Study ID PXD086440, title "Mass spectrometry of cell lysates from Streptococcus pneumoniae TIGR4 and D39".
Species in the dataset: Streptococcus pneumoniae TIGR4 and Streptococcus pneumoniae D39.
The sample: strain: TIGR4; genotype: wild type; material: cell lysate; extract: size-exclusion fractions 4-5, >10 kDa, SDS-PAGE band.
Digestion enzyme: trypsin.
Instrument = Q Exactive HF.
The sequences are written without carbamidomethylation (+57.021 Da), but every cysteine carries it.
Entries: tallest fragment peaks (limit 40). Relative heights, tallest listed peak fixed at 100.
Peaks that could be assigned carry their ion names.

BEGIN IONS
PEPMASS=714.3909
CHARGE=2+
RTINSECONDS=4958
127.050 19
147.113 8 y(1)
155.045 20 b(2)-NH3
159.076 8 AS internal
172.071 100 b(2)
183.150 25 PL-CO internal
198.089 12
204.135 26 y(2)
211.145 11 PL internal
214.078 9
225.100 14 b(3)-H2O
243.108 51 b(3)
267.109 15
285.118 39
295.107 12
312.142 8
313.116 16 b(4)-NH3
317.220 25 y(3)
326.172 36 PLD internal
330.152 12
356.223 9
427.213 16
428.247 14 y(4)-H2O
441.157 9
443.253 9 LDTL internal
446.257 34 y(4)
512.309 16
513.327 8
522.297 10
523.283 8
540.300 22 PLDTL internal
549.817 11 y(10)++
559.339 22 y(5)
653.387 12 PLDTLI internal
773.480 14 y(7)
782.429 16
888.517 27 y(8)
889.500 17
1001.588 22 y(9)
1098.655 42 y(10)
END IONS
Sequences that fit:
1. GNASPLDTLIELGK - near certain, 99%
Monoisotopic mass: 1426.7668 Da
Taxon: Streptococcus pneumoniae
Stretches of unproven order: G1-N2, T8-L9